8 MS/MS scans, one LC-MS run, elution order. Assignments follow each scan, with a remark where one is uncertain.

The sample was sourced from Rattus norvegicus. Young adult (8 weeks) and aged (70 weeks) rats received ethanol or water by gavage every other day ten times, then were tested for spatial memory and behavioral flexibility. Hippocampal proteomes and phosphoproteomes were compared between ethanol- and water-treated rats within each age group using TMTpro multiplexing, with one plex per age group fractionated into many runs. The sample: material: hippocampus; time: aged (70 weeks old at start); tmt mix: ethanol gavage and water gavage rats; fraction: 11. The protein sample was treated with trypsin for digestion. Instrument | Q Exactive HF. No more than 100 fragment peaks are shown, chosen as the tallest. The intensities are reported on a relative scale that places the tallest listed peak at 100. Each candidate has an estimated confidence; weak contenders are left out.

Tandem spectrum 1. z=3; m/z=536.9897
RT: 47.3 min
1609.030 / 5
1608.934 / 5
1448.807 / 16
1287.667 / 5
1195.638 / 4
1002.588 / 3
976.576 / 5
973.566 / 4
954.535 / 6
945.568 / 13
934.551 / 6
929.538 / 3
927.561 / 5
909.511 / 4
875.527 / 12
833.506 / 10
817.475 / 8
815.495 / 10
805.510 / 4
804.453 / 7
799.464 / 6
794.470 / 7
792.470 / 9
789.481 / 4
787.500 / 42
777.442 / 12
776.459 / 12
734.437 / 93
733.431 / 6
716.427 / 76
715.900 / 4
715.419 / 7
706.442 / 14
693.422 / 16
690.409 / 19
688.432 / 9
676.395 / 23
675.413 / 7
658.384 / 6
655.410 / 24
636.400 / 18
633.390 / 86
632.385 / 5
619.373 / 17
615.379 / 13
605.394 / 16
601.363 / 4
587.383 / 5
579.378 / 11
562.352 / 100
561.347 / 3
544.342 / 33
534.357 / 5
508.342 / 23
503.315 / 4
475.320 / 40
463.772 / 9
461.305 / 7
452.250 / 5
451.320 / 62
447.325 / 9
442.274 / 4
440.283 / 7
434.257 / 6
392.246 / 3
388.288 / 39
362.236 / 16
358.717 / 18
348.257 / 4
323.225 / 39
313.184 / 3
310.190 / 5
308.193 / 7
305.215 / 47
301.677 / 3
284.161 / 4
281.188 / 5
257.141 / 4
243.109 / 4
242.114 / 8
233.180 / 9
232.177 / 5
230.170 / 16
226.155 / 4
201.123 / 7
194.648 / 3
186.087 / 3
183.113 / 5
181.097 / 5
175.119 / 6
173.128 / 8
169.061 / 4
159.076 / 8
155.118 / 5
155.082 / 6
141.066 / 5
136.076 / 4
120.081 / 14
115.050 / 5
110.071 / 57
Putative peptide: no confident match

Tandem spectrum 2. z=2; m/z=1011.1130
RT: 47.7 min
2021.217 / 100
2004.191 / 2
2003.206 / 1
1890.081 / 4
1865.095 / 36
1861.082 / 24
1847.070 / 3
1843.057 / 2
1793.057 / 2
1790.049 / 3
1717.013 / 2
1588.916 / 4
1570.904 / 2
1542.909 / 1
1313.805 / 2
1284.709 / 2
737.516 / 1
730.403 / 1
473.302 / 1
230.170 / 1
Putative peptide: (tmtpro)-K(tmtpro)LNVVEQEK(tmtpro) with a sodium ion in place of a proton (+21.982 Da) (unlocalised) (tentative)
Peak labels: 2021.217 = prec; 1570.904 = b8; 1313.805 = b6; 1284.709 = y8; 1542.909 = a8; 737.516 = b1

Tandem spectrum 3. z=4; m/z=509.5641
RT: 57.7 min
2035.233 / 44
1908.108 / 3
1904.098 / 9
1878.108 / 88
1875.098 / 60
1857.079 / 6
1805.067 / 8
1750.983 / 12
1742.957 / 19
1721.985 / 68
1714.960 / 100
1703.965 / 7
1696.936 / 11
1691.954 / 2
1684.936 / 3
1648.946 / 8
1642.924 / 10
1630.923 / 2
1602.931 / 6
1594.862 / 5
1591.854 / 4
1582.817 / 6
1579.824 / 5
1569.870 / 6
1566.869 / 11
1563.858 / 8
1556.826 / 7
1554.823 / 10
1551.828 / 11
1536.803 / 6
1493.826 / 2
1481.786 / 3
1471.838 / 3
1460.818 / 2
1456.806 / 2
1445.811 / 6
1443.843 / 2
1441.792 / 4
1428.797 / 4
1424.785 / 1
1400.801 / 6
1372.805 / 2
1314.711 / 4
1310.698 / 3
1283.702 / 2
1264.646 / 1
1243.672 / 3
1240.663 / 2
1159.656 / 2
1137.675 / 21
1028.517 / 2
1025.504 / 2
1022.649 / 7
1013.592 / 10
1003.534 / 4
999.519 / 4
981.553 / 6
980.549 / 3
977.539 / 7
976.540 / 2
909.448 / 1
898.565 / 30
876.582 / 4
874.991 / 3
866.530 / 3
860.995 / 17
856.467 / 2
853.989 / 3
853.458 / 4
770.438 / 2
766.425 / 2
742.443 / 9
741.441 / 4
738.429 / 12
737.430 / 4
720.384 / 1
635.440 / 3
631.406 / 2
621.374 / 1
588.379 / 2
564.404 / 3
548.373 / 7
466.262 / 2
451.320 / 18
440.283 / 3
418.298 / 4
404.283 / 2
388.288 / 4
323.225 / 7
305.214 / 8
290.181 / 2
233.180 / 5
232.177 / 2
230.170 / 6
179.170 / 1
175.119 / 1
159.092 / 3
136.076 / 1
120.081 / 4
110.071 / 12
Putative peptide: (tmtpro)-LK(tmtpro)GDDLQAIK(tmtpro) plus a sodium ion in place of a proton (+21.982 Da), site not determined (tentative)
Peak labels: 2035.233 = prec; 451.320 = y1; 1013.592 = y6; 305.214 = whole tag; 1022.649 = b4; 1400.801 = b7; 876.582 = y5; 418.298 = b1; 635.440 = y3; 564.404 = y2; 1471.838 = b8; 1372.805 = a7; 1159.656 = b5; 1443.843 = a8

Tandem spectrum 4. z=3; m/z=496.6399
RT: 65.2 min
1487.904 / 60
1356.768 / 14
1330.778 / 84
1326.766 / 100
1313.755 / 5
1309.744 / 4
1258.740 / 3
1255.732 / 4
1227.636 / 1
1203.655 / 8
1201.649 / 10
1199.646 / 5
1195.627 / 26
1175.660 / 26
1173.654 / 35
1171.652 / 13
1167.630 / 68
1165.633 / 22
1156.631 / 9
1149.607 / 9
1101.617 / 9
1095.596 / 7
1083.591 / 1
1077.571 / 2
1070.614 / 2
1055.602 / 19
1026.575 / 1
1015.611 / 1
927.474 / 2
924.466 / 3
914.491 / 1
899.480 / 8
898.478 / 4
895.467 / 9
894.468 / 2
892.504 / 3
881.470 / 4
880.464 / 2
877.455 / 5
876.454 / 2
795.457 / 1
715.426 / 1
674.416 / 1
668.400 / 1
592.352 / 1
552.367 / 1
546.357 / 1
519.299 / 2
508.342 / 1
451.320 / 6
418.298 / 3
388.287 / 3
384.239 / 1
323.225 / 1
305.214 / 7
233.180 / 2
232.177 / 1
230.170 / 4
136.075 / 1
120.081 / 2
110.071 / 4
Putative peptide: (tmtpro)-LQQVLEK(tmtpro) plus a sodium ion in place of a proton (+21.982 Da), site not determined (tentative)
Peak labels: 1487.904 = prec; 305.214 = whole tag; 451.320 = y1; 418.298 = b1; 1070.614 = y6; 674.416 = b3; 546.357 = b2; 715.426 = y3

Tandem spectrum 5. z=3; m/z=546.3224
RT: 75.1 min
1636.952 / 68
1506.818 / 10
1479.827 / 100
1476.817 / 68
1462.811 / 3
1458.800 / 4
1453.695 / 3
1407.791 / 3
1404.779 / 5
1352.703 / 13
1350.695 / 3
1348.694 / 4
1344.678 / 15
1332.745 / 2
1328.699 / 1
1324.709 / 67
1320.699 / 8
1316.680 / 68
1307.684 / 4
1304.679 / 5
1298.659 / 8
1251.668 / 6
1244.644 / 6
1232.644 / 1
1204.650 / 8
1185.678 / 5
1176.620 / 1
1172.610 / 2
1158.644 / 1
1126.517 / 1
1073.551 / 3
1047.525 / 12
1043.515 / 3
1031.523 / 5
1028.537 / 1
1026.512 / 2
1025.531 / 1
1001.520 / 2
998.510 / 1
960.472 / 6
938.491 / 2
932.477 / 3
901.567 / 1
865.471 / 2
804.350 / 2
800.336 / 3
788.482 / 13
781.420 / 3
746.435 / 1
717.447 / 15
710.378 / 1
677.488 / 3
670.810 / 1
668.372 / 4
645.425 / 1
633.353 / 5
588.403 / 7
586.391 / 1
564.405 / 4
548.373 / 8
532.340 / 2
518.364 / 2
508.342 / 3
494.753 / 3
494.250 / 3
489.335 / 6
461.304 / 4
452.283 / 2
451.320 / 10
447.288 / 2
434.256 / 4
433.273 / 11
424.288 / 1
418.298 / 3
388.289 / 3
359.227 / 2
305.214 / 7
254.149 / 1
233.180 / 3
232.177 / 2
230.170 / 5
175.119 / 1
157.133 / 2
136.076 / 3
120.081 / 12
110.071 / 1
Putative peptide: (tmtpro)-FGGGSVELLK(tmtpro) plus a sodium ion in place of a proton (+21.982 Da), site not determined (tentative)
Peak labels: 1636.952 = prec; 120.081 = F immonium; 451.320 = y1; 305.214 = whole tag; 960.472 = b7; 1185.678 = y9; 564.405 = y2; 932.477 = a7; 1073.551 = b8; 677.488 = y3; 452.283 = b1; 424.288 = a1; 710.378 = b5

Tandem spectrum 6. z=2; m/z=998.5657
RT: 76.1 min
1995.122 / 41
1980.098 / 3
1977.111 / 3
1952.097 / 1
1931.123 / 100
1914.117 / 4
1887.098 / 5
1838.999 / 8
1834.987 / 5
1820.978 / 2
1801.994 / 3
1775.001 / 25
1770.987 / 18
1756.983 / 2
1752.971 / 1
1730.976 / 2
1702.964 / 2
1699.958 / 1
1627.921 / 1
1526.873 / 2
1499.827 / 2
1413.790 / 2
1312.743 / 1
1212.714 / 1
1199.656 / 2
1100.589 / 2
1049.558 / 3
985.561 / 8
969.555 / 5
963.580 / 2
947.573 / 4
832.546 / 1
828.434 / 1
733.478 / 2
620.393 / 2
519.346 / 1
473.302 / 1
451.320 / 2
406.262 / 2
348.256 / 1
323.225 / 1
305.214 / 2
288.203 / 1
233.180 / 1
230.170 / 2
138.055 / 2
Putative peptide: (tmtpro)-TLTIVDTGIGM(ox)TK(tmtpro) with a sodium ion in place of a proton (+21.982 Da); the site is not settled (speculative) / (tmtpro)-TLTLVDTGIGM(ox)TK(tmtpro), carrying a sodium ion in place of a proton (+21.982 Da) at an undetermined site (speculative)
Peak labels (first sequence): 969.555 = b6; 451.320 = y1; 406.262 = b1; 305.214 = whole tag; 1526.873 = y12-CH4SO; 1413.790 = y11-CH4SO; 963.580 = y7-CH4SO; 620.393 = b3; 1199.656 = y9-CH4SO; 1100.589 = y8-CH4SO; 733.478 = b4; 1312.743 = y10-CH4SO; 519.346 = b2; 832.546 = b5

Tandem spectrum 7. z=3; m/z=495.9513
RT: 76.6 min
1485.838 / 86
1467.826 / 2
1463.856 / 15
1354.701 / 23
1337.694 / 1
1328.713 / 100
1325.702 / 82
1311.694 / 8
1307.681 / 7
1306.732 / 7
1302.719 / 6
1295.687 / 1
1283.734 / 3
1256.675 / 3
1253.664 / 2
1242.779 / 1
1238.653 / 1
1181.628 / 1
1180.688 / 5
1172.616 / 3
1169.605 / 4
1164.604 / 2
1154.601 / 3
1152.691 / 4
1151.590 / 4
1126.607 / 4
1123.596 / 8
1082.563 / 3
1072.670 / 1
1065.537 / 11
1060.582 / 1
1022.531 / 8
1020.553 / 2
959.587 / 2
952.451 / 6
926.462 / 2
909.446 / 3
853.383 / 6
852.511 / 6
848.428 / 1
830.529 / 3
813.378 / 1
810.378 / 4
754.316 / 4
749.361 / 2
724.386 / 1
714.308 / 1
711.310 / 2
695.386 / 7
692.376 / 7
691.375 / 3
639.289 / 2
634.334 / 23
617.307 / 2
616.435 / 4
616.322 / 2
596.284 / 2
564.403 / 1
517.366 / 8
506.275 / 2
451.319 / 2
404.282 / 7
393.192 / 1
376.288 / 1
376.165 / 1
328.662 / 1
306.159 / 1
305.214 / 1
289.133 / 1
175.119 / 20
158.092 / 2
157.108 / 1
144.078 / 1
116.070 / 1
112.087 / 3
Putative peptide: (tmtpro)-VLVVDQLSMR + a sodium ion in place of a proton (+21.982 Da) (site open) (good)
Protein match: Syntaxin-binding protein 1 (Stxbp1, P61765)
Peak labels: 1485.838 = prec; 634.334 = y5; 175.119 = y1; 1065.537 = y9-NH3; 517.366 = b2; 404.282 = b1; 853.383 = y7-NH3; 952.451 = y8-NH3; 852.511 = b5; 1180.688 = b8; 754.316 = y6-NH3; 616.435 = b3; 1152.691 = a8; 1082.563 = y9; 112.087 = R-NH3 immonium; 616.322 = y5-H2O; 617.307 = y5-NH3; 158.092 = y1-NH3; 506.275 = y4; 376.288 = a1; 289.133 = y2-NH3; 305.214 = whole tag; 306.159 = y2; 393.192 = y3; 376.165 = y3-NH3; 157.108 = y1-H2O

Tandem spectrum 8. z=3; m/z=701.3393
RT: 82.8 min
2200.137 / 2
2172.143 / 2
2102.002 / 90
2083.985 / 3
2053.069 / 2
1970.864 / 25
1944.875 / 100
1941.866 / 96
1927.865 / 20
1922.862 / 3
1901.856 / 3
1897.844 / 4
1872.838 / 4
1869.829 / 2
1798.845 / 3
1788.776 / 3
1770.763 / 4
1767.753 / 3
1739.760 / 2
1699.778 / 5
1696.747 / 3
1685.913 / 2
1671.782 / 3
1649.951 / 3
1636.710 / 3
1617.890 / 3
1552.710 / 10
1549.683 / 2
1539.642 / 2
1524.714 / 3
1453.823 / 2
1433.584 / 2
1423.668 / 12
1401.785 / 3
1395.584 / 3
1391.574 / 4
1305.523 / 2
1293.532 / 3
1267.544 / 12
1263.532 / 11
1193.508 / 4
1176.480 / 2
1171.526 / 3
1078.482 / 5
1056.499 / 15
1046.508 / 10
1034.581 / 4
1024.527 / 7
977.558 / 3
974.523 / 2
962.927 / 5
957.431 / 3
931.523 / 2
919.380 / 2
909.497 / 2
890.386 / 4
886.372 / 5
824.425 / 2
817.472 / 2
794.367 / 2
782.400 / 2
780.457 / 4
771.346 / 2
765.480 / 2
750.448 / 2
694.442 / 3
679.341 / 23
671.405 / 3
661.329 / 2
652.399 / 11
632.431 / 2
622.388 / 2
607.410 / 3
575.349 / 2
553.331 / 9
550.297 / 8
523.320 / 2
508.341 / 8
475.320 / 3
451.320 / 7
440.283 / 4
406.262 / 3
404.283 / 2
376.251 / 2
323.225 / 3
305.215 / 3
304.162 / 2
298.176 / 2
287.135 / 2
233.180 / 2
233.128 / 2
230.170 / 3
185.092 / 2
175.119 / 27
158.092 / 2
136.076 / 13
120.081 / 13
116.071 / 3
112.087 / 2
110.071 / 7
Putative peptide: (tmtpro)-TFVQEDVYDEFVER with a sodium ion in place of a proton (+21.982 Da) (unlocalised) (good)
Protein match: Aldehyde dehydrogenase, mitochondrial (Aldh2, P11884)
Peak labels: 2102.002 = prec; 175.119 = y1; 679.341 = y5; 1056.499 = y8; 136.076 = Y immonium; 120.081 = F immonium; 1423.668 = b9; 652.399 = b3; 1046.508 = b6; 1552.710 = b10; 553.331 = b2; 550.297 = y4; 1699.778 = b11; 780.457 = b4; 1193.508 = y9; 305.215 = whole tag; 406.262 = b1; 1696.747 = y13; 957.431 = y7; 1798.845 = b12; 1671.782 = a11; 1524.714 = a10; 909.497 = b5; 794.367 = y6; 158.092 = y1-NH3; 112.087 = R-NH3 immonium; 661.329 = y5-H2O; 1176.480 = y9-NH3; 304.162 = y2; 287.135 = y2-NH3; 1305.523 = y10-NH3; 1433.584 = y11-NH3; 1549.683 = y12